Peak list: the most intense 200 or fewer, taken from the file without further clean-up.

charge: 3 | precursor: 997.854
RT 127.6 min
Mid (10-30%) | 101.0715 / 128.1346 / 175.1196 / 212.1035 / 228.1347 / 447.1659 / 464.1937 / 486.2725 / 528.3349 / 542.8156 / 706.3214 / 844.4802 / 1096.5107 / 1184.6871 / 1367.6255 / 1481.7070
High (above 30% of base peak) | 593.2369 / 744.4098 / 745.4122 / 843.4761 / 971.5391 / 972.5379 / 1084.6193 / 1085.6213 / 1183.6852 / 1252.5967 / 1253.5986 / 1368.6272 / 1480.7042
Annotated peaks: 744.41 [b5] | 971.54 [b7] | 1252.60 [y10] | 843.48 [b6] | 972.54 [b7 isotope] | 745.41 [b5 isotope] | 1183.69 [b9] | 1480.70 [y12] | 1253.60 [y10 isotope] | 1084.62 [b8] | 593.24 [y4] | 1085.62 [b8 isotope] | 706.32 [y5] | 528.33 [b3] | 1481.71 [y12 isotope] | 128.13 [reporter ion] | 175.12 [y1] | 844.48 [b6 isotope] | 1367.63 [y11] | 464.19 [y3] | 228.13 [internal VQ] | 1096.51 [y8] | 447.17 [y3-NH3] | 1184.69 [b9 isotope] | 101.07 [immonium Q]
Putative peptide: (tmt)-LGQSEVQLVQTVIDGVNYLIEC(cam)ER [near certain, 99%]
PTMs: a TMT 6/10/11-plex tag on the N-terminus and carbamidomethylation on C22
Theoretical neutral mass: 2990.5586 Da
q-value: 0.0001
From protein: Creatine kinase U-type, mitochondrial (ckmt1, Q7ZUN7)
Protein's organism: Danio rerio
Neutral mass: 2990.540 Da

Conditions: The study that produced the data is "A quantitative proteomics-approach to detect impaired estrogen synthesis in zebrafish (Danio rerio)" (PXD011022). The sample analysed here came from Danio rerio. Experimental condition: material: liver; time: 21 days exposure. The digestion used trypsin. The data come from Q Exactive.